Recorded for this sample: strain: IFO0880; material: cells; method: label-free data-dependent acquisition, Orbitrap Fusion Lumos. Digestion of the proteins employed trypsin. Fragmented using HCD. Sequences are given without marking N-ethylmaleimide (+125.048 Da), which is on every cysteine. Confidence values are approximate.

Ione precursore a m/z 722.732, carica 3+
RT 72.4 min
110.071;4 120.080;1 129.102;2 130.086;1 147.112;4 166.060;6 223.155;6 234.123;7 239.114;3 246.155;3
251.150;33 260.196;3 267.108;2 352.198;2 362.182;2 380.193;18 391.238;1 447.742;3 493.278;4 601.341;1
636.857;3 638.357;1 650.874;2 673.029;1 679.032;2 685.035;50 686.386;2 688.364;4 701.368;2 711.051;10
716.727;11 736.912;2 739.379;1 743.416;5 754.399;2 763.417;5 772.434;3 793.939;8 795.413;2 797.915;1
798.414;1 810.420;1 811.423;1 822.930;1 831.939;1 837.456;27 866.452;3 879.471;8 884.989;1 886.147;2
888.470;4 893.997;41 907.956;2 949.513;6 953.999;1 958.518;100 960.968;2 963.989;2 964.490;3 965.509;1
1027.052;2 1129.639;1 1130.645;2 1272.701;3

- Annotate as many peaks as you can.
  - y1 +K, 147.112
- y2 +L, 260.196
- y3 +M, 391.238
- y7, 795.413
- y8 +A, 866.452
- y9 +V, 965.509
- y12 +PPL, 1272.701
- y12 2+, 636.857
- y14 2+ +GR, 743.416
- y15 2+ +T, 793.939
- y16 2+ +S, 837.456
- y17 2+ +L, 893.997
- y18 2+ +E, 958.518
- y19 2+ +H, 1027.052
- y19 3+, 685.035
- b2 +LH, 251.150
- b3 +E, 380.193
- b4 +L, 493.278
- b8 2+, 447.742
- b11 2+ +PPL, 601.341
- b12 2+ +V, 650.874
- b13 2+ +A, 686.386
- b14 2+ +T, 736.912
- b15 2+ +A, 772.434
- b17 2+ +MT, 888.470
- b18 2+ +M, 953.999
- y1-H2O, 129.102
- y1-NH3, 130.086
- y17-H2O 2+, 884.989
- y18-H2O 2+, 949.513
- b3-H2O, 362.182
- b15-H2O 2+, 763.417
- b17-H2O 2+, 879.471
- a2, 223.155
- a3, 352.198
- prec-H2O 3+, 716.727
- HE-CO internal, 239.114
- HE internal, 267.108
- immonium H, 110.071

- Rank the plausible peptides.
  LHELSTGRPPLVATAMTMLK
Estimated confidence: very high, 99%